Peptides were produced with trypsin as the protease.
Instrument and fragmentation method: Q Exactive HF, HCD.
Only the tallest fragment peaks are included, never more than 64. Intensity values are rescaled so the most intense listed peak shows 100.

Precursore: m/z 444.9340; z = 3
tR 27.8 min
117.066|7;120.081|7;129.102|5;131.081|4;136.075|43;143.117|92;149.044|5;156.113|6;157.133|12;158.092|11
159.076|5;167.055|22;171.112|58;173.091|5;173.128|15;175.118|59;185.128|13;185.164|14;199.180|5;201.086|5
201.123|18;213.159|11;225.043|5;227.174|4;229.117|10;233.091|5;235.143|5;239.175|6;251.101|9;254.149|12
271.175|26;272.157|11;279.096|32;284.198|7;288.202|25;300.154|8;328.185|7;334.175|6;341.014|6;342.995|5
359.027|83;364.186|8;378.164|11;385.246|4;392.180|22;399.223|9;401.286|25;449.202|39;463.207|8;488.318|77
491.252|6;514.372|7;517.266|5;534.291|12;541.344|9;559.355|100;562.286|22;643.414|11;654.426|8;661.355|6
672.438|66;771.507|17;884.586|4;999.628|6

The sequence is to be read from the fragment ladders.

At charge 3+, a precursor m/z of 444.9340 gives a neutral mass of 1331.780 Da.

Series: y; read from: C-terminus; start: water plus a proton (19.018):
y1 175.118: +156.100 = R
y2 288.202: +113.084 = L/I
y3 401.286: +113.084 = L/I
y4 488.318: +87.032 = S
y5 559.355: +71.037 = A
y6 672.438: +113.083 = L/I
y7 771.507: +99.069 = V
y8 884.586: +113.079 = L/I
The whole peptide (MH+) lies 448.20 above the last y ion, matching an open gap

Beginning at a proton (1.007), read the b ions from the N-terminus:
b2 171.112: +170.105 = a gap that could be A + V, or G + L/I
b3 334.175: +163.063 = Y
b4 449.202: +115.027 = D
b5 562.286: +113.084 = L/I
b6 661.355: +99.069 = V

Combined: {170.105}YDLVLASLLR. These steps give only the mass of each gap. L stands for leucine or isoleucine, which have the same mass.

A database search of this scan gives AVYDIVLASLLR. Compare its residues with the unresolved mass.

170.105: AV, 170.106 by calculation
Total: 1331.781 Da calculated, 1331.780 Da from the precursor.

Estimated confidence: very strong
Interpreted peaks: 131.08 AS-28 internal; 136.08 imm(Y); 143.12 a2; 157.13 LA-28 internal; 158.09 y1-17; 159.08 AS internal; 171.11 b2; 173.13 SL-28 internal; 175.12 y1; 185.13 LA internal; 185.16 IV-28 internal; 199.18 LL-28 internal; 201.12 SL internal; 213.16 IV internal; 227.17 LL internal; 229.12 DI internal; 251.10 YD-28 internal; 254.15 LAS-18 internal; 271.18 y2-17; 272.16 LAS internal; 279.10 YD internal; 284.20 VLA internal; 288.20 y2; 328.19 DIV internal; 334.18 b3; 378.16 VYD internal; 385.25 LASL internal; 392.18 YDI internal; 401.29 y3; 449.20 b4; 488.32 y4; 491.25 VYDI internal; 534.29 a5; 541.34 y5-18; 559.36 y5; 562.29 b5; 654.43 y6-18; 661.36 b6; 672.44 y6; 771.51 y7; 884.59 y8